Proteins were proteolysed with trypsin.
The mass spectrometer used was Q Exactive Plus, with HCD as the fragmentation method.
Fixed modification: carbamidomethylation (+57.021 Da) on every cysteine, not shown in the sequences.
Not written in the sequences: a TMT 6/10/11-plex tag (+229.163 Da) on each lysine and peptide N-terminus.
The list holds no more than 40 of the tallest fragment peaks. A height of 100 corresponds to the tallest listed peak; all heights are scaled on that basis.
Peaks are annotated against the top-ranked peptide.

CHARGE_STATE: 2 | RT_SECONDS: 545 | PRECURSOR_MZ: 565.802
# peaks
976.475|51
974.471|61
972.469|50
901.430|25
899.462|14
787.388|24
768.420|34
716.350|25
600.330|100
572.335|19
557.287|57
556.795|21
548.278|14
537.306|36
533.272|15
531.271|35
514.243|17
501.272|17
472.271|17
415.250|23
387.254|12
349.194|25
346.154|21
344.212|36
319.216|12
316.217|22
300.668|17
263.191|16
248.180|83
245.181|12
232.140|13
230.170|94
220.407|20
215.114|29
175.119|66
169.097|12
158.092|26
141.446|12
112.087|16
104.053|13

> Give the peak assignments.
y1 +R 175.119; y2 +G 232.140; y5 +PAM 531.271; y7 +GQ 716.350; y8 +A 787.388; b1 +N 344.212; b2 +A 415.250; b3 +G 472.271; b4 +Q 600.330; b6 +PA 768.420; b7 +M 899.462; y1-NH3 158.092; y2-NH3 215.114; y3-NH3 346.154; y5-NH3 514.243; a1 316.217; a2 387.254; a4 572.335; precursor-H2O 2+ 556.795; precursor-NH3 2+ 557.287; internal PA 169.097; M immonium 104.053; R-NH3 immonium 112.087; whole tag 230.170

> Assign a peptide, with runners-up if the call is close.
NAGQPAMGR - firm

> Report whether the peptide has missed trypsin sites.
There are none.